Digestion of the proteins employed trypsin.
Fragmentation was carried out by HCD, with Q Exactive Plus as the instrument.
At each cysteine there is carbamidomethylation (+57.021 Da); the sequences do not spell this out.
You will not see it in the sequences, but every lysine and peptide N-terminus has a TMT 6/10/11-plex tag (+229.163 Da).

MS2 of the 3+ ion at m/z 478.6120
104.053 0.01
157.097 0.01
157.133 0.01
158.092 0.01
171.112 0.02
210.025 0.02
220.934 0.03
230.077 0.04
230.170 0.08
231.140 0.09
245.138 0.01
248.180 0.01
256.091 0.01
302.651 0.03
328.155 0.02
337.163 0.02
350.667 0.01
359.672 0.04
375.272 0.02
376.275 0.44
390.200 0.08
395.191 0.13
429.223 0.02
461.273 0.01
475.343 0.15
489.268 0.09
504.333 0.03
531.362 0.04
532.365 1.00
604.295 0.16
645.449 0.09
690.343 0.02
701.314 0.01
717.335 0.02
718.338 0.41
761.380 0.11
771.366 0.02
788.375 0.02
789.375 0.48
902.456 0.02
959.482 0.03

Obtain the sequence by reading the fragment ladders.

Precursor record: m/z 478.6120 | charge 3+ | neutral mass 1432.814 Da.

The y series goes from the C-terminus, and its starting value is water plus a proton (19.018):
y1 376.275: +357.257 = K(+229.16)
y2 475.343: +99.068 = V
y3 532.365: +57.022 = G
y4 645.449: +113.084 = L/I
From: last y ion; to: whole peptide (MH+); difference: 788.37 = a stretch that the mass alone does not identify

Stepping through the b ions from the N-terminus, beginning from a proton (1.007):
b1 390.200: +389.193 = C(+57.02) with the terminal +229.16
b2 489.268: +99.068 = V
b3 604.295: +115.027 = D
b4 718.338: +114.043 = N
b5 789.375: +71.037 = A
b6 902.456: +113.081 = L/I
b7 959.482: +57.026 = G
Last b ion to whole peptide (MH+, less water): 456.33 = possibly K(+229.16) + V

The peptide CVDNAIGVK is the match, with a theoretical mass of 1432.811 Da. The mass differences alone cannot distinguish L from I.

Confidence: 0.99
Assigned peaks:
m/z 157.097: internal GV
m/z 171.112: internal IG
m/z 230.077: internal DN
m/z 230.170: intact tag
m/z 376.275: y1
m/z 390.200: b1
m/z 461.273: a2
m/z 475.343: y2
m/z 489.268: b2
m/z 532.365: y3
m/z 604.295: b3
m/z 645.449: y4
m/z 690.343: a4
m/z 701.314: b4-NH3
m/z 718.338: b4
m/z 761.380: a5
m/z 771.366: b5-H2O
m/z 789.375: b5
m/z 902.456: b6
m/z 959.482: b7